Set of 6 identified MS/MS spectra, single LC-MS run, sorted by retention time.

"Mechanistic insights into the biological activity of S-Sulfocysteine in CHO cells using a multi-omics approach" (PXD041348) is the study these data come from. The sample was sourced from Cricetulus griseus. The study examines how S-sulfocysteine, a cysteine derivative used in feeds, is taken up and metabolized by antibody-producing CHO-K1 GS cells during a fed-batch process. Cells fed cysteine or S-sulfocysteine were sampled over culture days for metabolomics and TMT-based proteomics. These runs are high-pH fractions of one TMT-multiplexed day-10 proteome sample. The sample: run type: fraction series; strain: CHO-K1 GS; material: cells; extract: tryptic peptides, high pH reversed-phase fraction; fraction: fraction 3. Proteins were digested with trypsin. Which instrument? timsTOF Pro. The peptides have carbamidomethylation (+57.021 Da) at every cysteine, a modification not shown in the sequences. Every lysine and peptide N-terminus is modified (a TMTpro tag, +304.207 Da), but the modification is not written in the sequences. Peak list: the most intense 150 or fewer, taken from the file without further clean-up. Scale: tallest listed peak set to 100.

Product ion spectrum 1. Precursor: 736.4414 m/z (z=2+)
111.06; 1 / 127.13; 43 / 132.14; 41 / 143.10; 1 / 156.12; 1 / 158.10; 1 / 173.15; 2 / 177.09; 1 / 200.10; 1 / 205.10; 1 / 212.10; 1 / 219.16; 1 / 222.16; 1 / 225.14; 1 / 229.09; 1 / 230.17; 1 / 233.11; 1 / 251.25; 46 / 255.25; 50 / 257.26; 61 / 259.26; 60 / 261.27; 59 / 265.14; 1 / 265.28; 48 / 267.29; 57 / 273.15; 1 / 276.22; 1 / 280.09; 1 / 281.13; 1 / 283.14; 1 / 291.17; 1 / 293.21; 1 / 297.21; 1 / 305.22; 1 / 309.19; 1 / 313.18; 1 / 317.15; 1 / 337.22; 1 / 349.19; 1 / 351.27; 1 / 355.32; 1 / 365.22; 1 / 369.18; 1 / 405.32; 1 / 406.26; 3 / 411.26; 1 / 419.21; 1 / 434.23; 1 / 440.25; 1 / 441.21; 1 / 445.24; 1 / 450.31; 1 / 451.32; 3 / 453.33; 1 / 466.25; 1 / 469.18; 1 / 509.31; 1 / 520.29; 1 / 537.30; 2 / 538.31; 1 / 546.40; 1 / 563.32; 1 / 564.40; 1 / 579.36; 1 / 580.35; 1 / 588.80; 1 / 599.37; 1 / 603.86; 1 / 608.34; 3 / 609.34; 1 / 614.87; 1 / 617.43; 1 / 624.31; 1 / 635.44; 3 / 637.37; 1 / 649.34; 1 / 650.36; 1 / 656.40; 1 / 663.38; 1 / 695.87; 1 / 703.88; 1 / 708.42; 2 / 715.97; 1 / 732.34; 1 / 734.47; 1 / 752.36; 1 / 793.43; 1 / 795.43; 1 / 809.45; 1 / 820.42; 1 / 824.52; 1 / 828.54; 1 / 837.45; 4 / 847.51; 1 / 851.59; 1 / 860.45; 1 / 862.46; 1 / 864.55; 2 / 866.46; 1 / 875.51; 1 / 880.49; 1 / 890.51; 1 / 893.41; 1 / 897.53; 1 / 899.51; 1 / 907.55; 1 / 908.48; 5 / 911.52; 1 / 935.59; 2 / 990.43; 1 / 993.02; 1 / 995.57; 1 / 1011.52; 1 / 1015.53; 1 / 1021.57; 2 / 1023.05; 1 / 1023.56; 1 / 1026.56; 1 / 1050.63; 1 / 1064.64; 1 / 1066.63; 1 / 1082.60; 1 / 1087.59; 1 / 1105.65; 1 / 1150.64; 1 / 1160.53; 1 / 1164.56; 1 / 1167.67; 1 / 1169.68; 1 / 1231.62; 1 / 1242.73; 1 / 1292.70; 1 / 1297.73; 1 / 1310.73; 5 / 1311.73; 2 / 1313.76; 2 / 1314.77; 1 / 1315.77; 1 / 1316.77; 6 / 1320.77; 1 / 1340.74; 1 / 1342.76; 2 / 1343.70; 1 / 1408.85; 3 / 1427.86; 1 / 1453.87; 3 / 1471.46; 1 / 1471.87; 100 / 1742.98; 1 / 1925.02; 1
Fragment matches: 451.32: y1 | 564.40: y2 | 635.44: y3 | 864.55: y5 | 935.59: y6 | 1066.63: y7 | 406.26: b1 | 537.30: b2 | 608.34: b3 | 837.45: b5 | 908.48: b6 | 1021.57: b7 | 546.40: y2-H2O | 617.43: y3-H2O | 820.42: b5-NH3 | 509.31: a2 | 580.35: a3 | 809.45: a5 | 880.49: a6 | 127.13: tag reporter | 132.14: tag reporter | 538.31: b2 isotope | 609.34: b3 isotope
Possible sequences: {"TMAQTAIK": "strong, 90%"}
Calculated mass: 1470.8725 Da; Order not shown by the fragments: Q4-T5

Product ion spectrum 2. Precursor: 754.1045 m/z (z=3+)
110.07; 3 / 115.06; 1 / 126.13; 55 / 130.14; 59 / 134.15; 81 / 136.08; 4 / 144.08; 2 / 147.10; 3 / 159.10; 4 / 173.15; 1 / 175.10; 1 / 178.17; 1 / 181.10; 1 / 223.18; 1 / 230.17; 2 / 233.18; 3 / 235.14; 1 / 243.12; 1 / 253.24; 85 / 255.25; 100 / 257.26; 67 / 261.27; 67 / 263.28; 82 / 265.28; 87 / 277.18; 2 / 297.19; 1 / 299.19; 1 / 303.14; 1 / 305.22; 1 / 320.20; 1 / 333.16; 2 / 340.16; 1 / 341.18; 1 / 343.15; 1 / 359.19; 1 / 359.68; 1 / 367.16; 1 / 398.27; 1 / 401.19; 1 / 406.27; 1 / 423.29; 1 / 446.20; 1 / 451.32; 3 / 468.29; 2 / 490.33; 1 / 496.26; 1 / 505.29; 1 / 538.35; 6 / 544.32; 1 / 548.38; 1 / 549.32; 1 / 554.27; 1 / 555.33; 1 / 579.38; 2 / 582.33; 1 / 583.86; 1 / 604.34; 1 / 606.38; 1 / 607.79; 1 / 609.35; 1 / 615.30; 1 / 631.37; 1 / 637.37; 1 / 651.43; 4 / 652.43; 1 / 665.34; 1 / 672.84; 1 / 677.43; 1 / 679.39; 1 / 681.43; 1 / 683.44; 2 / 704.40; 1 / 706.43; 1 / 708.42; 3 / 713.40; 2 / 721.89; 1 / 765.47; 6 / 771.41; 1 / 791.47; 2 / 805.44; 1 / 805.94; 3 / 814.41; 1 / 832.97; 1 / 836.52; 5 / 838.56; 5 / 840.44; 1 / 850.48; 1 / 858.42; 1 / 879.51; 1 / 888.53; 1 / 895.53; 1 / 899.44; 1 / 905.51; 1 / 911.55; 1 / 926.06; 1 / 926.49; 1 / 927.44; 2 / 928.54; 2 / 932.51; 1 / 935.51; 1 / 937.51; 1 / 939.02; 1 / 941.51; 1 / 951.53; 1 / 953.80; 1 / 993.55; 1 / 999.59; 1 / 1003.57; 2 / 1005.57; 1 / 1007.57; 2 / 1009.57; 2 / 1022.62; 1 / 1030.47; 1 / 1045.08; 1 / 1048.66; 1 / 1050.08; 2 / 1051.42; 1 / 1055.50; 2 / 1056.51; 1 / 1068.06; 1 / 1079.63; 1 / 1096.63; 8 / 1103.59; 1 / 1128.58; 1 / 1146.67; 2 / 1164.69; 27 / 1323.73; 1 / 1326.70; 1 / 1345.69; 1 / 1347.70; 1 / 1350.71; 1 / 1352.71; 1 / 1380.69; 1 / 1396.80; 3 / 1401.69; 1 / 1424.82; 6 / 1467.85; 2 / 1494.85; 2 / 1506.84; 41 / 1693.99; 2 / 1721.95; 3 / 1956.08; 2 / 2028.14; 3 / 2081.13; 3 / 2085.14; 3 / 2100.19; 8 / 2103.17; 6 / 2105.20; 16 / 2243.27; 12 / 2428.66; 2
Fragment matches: 451.32: y1 | 538.35: y2 | 651.43: y3 | 765.47: y4 | 836.52: y5 | 999.59: y6 | 1096.63: y7 | 838.56: b2 | 1164.69: b5 | 631.37: b6 2+ | 1424.82: b7 | 805.44: b9 2+ | 905.51: b11 2+ | 1146.67: b5-H2O | 704.40: b7-NH3 2+ | 1396.80: a7 | 136.08: immonium Y | 126.13: tag reporter | 130.14: tag reporter | 134.15: tag reporter | 652.43: y3 isotope
Possible sequences: {"TKPNDPYANLSK": "strong, 90%"}
Calculated mass: 2259.3045 Da; Order not shown by the fragments: T1-K2, P3-D5

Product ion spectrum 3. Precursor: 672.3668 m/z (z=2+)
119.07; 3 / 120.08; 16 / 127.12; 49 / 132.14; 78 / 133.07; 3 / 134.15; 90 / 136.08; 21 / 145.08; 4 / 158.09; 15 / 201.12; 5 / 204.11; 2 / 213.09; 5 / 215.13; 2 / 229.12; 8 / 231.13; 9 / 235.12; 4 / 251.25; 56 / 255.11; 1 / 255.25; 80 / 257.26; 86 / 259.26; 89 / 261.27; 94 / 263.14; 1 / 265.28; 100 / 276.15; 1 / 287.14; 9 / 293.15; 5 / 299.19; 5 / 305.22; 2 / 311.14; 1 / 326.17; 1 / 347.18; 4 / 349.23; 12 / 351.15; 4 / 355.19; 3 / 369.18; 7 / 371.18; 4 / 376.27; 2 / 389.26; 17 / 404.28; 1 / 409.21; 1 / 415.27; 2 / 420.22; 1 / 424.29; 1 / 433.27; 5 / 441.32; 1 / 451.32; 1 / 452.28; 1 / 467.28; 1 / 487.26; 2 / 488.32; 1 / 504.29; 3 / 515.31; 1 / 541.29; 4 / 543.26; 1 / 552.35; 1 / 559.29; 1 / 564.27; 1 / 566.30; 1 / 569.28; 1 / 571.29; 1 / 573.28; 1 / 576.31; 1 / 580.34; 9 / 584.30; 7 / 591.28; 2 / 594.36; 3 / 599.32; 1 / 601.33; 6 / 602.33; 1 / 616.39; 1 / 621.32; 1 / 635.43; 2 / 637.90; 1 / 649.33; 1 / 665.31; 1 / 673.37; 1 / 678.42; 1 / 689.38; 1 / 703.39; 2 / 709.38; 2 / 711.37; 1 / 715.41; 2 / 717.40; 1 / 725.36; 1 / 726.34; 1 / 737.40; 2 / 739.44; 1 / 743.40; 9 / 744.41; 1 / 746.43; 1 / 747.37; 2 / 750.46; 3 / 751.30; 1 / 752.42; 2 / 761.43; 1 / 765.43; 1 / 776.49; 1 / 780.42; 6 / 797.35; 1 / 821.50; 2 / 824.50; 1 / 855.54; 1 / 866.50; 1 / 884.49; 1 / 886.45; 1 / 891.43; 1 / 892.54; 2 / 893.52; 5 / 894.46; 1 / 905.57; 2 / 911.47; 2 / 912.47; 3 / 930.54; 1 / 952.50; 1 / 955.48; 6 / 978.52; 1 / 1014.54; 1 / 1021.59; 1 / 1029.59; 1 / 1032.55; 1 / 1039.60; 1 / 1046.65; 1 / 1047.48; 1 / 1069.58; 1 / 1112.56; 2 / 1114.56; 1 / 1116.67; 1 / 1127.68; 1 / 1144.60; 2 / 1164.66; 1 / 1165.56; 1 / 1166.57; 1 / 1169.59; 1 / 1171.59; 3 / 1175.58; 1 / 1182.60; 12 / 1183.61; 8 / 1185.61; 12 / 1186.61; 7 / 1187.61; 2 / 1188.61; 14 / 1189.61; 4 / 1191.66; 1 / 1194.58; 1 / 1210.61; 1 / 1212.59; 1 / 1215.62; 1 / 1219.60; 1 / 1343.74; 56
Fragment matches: 389.26: y3 | 504.29: y4 | 601.33: y5 | 911.47: y7 | 433.27: b1 | 580.34: b2 | 743.40: b3 | 955.48: b5 | 158.09: y1-NH3 | 487.26: y4-NH3 | 584.30: y5-NH3 | 747.37: y6-NH3 | 552.35: a2 | 715.41: a3 | 120.08: immonium F | 136.08: immonium Y | 127.12: tag reporter | 132.14: tag reporter | 134.15: tag reporter | 602.33: y5 isotope | 744.41: b3 isotope
Possible sequences: {"QFYPDLTR": "strong, 90%"}
Calculated mass: 1342.7206 Da; Order not shown by the fragments: L6-R8
Probably mixed in: FAADAIK/2 at m/z 672.41, with 451.32: y1 | 594.36: b3 | 709.38: b4 | 780.42: b5 | 821.50: y5 | 892.54: y6

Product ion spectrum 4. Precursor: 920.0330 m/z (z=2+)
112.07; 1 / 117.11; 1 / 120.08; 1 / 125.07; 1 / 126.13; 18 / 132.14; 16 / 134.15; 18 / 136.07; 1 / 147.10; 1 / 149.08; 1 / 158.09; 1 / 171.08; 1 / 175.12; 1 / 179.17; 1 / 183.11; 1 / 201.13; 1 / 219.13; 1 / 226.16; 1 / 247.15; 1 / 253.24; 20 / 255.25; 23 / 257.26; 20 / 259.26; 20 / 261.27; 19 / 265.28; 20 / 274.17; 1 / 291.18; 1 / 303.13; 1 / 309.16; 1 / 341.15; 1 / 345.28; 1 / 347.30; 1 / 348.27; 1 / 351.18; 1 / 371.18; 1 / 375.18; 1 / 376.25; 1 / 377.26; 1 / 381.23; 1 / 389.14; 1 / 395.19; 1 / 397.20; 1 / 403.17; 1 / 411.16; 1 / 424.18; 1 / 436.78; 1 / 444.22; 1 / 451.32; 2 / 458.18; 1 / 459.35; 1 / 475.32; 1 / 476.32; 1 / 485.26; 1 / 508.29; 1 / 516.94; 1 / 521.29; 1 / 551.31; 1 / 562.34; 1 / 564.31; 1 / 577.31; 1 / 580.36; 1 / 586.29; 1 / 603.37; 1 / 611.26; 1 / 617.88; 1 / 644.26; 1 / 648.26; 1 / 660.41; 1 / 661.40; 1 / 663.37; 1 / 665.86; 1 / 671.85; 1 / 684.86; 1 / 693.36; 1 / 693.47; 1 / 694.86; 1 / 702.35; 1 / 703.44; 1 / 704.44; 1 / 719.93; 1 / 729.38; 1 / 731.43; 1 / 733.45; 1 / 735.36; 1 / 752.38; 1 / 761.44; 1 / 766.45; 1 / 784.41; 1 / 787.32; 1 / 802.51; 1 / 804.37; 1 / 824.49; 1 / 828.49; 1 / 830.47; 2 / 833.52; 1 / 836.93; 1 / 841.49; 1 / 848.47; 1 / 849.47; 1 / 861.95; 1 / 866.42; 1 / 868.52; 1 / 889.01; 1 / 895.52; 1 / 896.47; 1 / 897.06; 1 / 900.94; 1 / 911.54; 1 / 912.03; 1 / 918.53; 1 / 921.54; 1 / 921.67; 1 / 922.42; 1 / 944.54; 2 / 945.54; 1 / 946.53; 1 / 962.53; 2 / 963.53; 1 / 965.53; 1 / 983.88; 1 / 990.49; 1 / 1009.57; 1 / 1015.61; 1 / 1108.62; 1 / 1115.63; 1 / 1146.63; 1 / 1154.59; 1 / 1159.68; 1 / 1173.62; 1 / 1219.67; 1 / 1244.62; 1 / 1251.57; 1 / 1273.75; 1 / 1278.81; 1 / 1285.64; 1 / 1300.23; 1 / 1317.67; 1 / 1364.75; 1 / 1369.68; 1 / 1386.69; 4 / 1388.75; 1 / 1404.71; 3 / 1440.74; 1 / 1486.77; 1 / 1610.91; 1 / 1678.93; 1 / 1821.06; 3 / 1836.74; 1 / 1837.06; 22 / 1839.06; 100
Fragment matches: 451.32: y1 | 580.36: y2 | 824.49: y4 | 895.52: y5 | 1009.57: y6 | 1108.62: y7 | 1364.75: y9 | 376.25: b1 | 475.32: b2 | 603.37: b3 | 731.43: b4 | 944.54: b6 | 1146.63: b8 | 1388.75: b10 | 1219.67: y8-NH3 | 911.54: precursor-NH3 2+ | 1839.06: precursor | 126.13: tag reporter | 132.14: tag reporter | 134.15: tag reporter | 377.26: b1 isotope | 476.32: b2 isotope | 945.54: b6 isotope
Possible sequences: {"AVQQVNAMIEK": "strong, 90%"}
Calculated mass: 1838.0581 Da; Order not shown by the fragments: none

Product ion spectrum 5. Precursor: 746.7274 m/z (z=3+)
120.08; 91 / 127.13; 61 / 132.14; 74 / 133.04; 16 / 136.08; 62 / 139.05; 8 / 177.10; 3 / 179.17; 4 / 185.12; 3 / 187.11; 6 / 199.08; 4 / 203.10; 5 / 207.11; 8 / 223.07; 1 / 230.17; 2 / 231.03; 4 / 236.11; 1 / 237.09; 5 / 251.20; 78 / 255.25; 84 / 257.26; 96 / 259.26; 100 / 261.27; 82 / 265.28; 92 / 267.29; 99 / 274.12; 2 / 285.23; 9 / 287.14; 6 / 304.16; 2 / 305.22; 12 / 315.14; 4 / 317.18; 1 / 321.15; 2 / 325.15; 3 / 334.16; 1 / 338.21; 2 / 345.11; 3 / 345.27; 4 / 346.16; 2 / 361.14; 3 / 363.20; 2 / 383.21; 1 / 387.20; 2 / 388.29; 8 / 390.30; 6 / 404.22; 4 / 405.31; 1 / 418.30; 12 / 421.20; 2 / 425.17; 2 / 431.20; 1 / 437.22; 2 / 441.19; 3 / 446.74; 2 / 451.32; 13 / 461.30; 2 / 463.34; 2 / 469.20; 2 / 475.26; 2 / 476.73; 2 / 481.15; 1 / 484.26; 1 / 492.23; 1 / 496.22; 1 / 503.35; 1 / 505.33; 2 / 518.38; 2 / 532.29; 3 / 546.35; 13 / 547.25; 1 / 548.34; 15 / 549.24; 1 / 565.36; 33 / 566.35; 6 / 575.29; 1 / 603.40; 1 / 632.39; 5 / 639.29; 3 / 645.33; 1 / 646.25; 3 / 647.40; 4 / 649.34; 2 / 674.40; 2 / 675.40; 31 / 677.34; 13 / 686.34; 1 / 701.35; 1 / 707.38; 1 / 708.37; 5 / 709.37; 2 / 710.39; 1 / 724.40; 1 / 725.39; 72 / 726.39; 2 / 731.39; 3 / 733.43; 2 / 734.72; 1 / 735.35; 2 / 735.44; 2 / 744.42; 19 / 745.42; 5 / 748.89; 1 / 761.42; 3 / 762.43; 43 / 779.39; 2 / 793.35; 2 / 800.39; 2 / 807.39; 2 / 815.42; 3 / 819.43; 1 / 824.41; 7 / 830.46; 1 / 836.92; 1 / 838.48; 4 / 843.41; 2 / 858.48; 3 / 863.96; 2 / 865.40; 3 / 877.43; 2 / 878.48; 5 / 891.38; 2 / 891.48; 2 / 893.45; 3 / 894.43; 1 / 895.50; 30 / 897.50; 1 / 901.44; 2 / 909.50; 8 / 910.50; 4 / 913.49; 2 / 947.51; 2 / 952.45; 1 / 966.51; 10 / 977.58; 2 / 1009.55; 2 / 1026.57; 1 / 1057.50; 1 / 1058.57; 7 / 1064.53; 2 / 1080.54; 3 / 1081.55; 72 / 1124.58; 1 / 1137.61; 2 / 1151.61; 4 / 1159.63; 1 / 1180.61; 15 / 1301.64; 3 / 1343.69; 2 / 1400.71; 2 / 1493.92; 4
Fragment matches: 451.32: y1 | 565.36: y2 | 725.39: y3 | 363.20: y3 2+ | 838.48: y4 | 895.50: y5 | 1058.57: y6 | 418.30: b1 | 546.35: b2 | 675.40: b3 | 762.43: b4 | 909.50: b5 | 966.51: b6 | 1081.55: b7 | 1180.61: b8 | 1343.69: b9 | 1400.71: b10 | 548.34: y2-NH3 | 708.37: y3-NH3 | 878.48: y5-NH3 | 744.42: b4-H2O | 891.48: b5-H2O | 1064.53: b7-NH3 | 390.30: a1 | 647.40: a3 | 274.12: internal IC | 120.08: immonium F | 133.04: immonium C(cam) | 136.08: immonium Y | 127.13: tag reporter | 132.14: tag reporter | 709.37: y3-NH3 isotope | 726.39: y3 isotope | 745.42: b4-H2O isotope | 910.50: b5 isotope
Possible sequences: {"IQESFGDVYGICNK": "very strong, 99%"}
Calculated mass: 2237.1647 Da; Order not shown by the fragments: none

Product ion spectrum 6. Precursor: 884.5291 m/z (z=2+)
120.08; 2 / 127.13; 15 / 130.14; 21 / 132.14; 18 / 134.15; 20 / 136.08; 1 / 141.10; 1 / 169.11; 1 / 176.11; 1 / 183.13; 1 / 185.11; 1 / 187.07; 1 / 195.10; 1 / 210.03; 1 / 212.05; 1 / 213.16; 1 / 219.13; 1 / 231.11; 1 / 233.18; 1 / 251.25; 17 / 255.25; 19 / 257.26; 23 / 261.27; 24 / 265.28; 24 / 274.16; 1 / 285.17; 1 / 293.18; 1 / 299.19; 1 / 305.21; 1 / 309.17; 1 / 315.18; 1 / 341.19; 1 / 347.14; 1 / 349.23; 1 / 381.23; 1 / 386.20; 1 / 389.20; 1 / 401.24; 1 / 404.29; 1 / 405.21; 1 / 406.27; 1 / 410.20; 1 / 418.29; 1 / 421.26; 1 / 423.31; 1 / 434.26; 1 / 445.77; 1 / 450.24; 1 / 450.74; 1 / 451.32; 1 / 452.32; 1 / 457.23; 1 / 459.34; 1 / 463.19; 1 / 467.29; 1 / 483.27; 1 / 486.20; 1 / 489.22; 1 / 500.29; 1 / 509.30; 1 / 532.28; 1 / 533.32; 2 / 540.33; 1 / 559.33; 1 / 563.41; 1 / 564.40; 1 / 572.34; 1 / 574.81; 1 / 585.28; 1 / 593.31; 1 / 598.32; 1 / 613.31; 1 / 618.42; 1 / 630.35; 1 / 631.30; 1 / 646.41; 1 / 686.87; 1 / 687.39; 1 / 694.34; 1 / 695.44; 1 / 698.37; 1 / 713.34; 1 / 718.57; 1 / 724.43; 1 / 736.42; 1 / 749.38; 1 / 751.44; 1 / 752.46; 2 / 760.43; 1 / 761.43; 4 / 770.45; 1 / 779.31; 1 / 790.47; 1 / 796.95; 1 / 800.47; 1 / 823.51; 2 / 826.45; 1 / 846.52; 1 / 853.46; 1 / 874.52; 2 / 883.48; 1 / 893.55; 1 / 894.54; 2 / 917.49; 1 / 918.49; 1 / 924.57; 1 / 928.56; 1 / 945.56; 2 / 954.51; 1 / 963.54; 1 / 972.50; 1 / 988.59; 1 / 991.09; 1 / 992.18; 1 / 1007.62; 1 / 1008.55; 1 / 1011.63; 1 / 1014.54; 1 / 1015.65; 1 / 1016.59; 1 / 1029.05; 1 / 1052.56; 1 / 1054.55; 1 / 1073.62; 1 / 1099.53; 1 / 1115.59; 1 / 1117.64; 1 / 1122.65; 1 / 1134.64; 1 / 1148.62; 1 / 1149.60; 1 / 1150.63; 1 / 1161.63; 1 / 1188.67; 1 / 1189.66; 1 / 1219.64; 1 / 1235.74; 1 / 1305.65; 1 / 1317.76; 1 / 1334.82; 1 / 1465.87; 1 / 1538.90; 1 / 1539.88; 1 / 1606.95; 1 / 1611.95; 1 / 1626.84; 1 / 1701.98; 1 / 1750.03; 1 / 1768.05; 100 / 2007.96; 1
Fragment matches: 451.32: y1 | 564.40: y2 | 695.44: y3 | 752.46: y4 | 823.51: y5 | 894.54: y6 | 1007.62: y7 | 1122.65: y8 | 1235.74: y9 | 1334.82: y10 | 434.26: b1 | 533.32: b2 | 646.41: b3 | 761.43: b4 | 874.52: b5 | 945.56: b6 | 1016.59: b7 | 1073.62: b8 | 1317.76: b10 | 406.27: a1 | 618.42: a3 | 846.52: a5 | 1768.05: precursor | 305.21: whole tag | 127.13: tag reporter | 130.14: tag reporter | 132.14: tag reporter | 134.15: tag reporter | 452.32: y1 isotope
Possible sequences: {"EVLDIAAGMIK": "strong, 90%"}
Calculated mass: 1767.0461 Da; Order not shown by the fragments: none